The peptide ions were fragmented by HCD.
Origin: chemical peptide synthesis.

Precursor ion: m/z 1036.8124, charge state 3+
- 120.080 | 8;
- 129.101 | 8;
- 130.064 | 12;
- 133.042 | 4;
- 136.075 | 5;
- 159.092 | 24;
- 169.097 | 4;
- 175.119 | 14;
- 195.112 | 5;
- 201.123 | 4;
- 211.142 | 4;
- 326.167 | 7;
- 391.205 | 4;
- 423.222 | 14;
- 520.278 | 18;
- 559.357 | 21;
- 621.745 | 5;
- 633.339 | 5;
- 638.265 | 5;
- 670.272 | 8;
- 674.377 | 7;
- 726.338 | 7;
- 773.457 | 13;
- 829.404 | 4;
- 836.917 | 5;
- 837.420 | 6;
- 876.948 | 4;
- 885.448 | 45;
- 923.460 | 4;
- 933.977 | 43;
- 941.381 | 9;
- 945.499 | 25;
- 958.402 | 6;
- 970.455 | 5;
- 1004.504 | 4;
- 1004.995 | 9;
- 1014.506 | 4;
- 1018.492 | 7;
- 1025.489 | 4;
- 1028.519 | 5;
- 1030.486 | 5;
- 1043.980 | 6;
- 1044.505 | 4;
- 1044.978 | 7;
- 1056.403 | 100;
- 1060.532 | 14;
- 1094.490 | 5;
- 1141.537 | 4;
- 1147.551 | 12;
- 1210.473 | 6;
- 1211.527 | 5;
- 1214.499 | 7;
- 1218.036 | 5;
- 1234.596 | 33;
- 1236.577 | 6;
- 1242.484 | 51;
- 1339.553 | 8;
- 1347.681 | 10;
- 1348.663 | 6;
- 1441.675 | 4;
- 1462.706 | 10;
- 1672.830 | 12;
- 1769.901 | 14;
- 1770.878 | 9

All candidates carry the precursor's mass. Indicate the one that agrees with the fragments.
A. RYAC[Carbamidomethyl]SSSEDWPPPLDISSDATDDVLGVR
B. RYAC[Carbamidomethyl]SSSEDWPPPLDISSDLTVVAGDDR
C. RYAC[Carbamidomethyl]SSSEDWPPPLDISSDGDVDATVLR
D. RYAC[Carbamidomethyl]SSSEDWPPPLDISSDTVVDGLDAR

C, that is, RYAC[Carbamidomethyl]SSSEDWPPPLDISSDGDVDATVLR. In terms of matched b and y ions, the counts are 20 for A, 20 for B, 24 for C and 20 for D.

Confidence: high, 99%
Peak assignments: 133.042 imm(C(cam)) | 136.075 imm(Y) | 159.092 imm(W) | 175.119 y1 | 195.112 internal-PP | 201.123 internal-IS | 211.142 internal-PL | 391.205 b3 | 423.222 internal-PPLD | 520.278 internal-PPPLD | 559.357 y5 | 621.745 b10++ | 638.265 b5 | 670.272 b11++ | 674.377 y6 | 773.457 y7 | 836.917 y16++ | 837.420 y16++ isotope | 876.948 y17-NH3++ | 885.448 y17++ | 933.977 y18++ | 941.381 b8 | 945.499 y9 | 1018.492 y19-NH3++ | 1056.403 b9 | 1060.532 y10 | 1147.551 y11 | 1218.036 b22++ | 1234.596 y12 | 1242.484 b10 | 1339.553 b11 | 1347.681 y13 | 1462.706 y14 | 1672.830 y16 | 1769.901 y17